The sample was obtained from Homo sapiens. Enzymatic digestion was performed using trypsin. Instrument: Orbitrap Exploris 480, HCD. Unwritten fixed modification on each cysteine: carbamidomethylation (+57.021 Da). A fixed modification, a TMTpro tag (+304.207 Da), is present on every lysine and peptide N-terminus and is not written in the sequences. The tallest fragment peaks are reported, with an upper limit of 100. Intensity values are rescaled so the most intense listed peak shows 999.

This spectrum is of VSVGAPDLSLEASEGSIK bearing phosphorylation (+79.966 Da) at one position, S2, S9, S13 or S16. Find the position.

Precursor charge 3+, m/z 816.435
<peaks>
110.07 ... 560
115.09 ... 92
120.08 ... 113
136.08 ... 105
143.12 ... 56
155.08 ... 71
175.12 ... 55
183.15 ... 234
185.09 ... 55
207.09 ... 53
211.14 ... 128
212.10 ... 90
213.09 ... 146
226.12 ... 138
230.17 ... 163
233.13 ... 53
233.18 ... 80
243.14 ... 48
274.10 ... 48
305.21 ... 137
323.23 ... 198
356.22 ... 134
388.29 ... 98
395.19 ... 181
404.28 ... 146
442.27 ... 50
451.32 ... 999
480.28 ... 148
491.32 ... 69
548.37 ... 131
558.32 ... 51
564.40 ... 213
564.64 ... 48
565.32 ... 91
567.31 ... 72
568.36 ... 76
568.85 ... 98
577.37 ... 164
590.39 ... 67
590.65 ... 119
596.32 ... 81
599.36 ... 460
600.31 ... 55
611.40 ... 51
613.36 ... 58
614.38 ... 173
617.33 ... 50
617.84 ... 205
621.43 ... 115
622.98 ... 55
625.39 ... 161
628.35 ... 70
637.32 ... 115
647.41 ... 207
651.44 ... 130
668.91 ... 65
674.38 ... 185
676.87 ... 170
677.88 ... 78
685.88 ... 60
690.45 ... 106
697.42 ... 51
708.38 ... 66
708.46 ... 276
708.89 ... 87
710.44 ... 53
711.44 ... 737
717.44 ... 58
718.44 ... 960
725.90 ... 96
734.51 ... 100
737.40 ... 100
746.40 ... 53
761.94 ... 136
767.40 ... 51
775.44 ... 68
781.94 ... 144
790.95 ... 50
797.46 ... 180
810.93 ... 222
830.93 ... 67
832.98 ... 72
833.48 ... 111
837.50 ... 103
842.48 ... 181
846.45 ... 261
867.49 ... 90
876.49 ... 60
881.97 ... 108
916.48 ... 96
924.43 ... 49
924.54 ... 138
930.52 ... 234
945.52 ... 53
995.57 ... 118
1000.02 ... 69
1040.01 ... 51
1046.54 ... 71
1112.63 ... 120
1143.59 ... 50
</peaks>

Modification at S9 explains y6 at 924.54 and y7 at 995.57; modification at S13 does not. Ion evidence (b4 at 647.41, b5 at 718.44 and b7 at 930.52) fits S9, not S2. Judged by y3 at 651.44, y4 at 708.46 and y6 at 924.54, the fit is to S9 and not to S16. The residue carrying it is S9: VSVGAPDLS(ph)LEASEGSIK.

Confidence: very strong
Peaks accounted for:
y1: 451.32
y2: 564.40
y3: 651.44
y4: 708.46
y5: 837.50
y6: 924.54
y7: 995.57
b1: 404.28
b2: 491.32
b3: 590.39
b4: 647.41
b5: 718.44
b7: 930.52
y4-H2O: 690.45
b9-H3PO4: 1112.63
GAP internal: 226.12
SEG internal: 274.10
tag ion: 305.21